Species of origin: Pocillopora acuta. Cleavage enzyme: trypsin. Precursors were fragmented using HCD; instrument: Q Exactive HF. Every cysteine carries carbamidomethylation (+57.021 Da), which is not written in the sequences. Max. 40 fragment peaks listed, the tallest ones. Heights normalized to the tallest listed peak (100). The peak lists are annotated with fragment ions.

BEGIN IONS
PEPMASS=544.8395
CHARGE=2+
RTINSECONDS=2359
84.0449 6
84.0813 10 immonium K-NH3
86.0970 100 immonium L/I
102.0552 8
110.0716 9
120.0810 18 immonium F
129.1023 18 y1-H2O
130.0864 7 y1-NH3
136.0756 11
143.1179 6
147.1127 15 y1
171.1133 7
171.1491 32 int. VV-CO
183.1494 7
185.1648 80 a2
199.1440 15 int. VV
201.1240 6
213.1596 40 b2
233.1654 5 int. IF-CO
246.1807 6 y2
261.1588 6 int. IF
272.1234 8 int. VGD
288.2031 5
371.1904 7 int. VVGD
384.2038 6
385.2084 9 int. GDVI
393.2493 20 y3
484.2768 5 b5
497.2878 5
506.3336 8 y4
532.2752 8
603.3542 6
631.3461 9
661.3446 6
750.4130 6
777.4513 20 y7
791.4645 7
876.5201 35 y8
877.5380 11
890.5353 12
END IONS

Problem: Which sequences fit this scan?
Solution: {"LVVGDVIFVK": "secure"}

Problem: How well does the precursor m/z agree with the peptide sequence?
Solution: The error is +0.3 ppm, given a calculated m/z of 544.8393.

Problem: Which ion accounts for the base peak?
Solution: Ion immonium L/I is the peak at m/z 86.0970: the immonium ion of leucine or isoleucine.

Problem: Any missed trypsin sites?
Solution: There are none.

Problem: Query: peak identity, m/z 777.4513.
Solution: Identity of m/z 777.4513: y7 - the last 7 residues (GDVIFVK), charge 1+.